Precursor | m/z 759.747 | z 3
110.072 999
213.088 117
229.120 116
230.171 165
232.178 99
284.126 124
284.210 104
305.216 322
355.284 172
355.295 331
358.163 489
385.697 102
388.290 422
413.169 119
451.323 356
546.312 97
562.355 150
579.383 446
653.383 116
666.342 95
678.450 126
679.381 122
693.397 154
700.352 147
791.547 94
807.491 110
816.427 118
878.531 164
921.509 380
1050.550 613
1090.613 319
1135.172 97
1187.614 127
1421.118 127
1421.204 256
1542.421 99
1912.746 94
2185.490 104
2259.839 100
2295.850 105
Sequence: [Acetyl]-SLDMK[TMTpro]EHPDAEVQK[TMTpro]
P(correct): 0.99
Other possibilities: none
Modifications: acetylation on the N-terminus, a TMTpro tag on K5 and a TMTpro tag on K14
Intensity explained: 66%
Protein match: Thiopurine S-methyltransferase (Tpmt, O55060)
Protein positions: 2-15
Precursor neutral mass: 2276.219 Da
Labelled peaks: imm H (110.07), int PD (213.09), int LD (229.12), int PDA (284.13), cleaved tag (305.22), b3 (358.16), int PDAE (413.17), y1 (451.32), y2-NH3 (562.36), y2 (579.38), y3 (678.45), int DMK[TMTpro] (679.38), int MK[TMTpro]E (693.40), b9(2+) (700.35), y4 (807.49), y5 (878.53), b5 (921.51), b6 (1050.55), y7 (1090.61), b7 (1187.61)

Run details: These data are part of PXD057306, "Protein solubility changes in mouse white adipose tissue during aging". The sample comes from Mus musculus. The sample: run type: fraction series; material: white adipose tissue; fraction: basic pH reverse phase fraction 19. Enzymatic digestion was performed using trypsin. Note that the data were acquired on Q Exactive HF with HCD fragmentation.